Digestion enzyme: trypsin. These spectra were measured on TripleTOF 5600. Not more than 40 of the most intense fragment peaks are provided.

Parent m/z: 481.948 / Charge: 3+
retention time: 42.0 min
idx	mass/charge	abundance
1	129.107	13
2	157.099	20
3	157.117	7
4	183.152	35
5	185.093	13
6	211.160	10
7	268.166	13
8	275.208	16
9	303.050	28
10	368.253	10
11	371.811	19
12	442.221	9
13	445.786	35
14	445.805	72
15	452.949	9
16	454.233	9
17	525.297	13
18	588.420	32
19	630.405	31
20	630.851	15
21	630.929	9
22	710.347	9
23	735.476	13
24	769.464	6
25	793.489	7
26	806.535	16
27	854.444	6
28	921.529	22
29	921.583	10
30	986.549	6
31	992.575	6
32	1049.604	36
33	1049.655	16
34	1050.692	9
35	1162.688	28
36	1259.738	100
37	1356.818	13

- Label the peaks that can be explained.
  275.208 → y2 +KK
588.420 → y5 +SLL
735.476 → y6 +F
368.253 → y6^2+
806.535 → y7 +A
921.529 → y8 +D
992.575 → y9 +A
1049.604 → y10 +G
525.297 → y10^2+
1162.688 → y11 +L
1259.738 → y12 +P
1356.818 → y13 +P
185.093 → b2 +SP
157.099 → a2
268.166 → int PLG
454.233 → int PLGAD

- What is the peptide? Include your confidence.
  - SPPLGADAFSLLKK (confidence 0.99)

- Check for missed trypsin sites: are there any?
  Yes, 1; the enzyme did not cut after K13.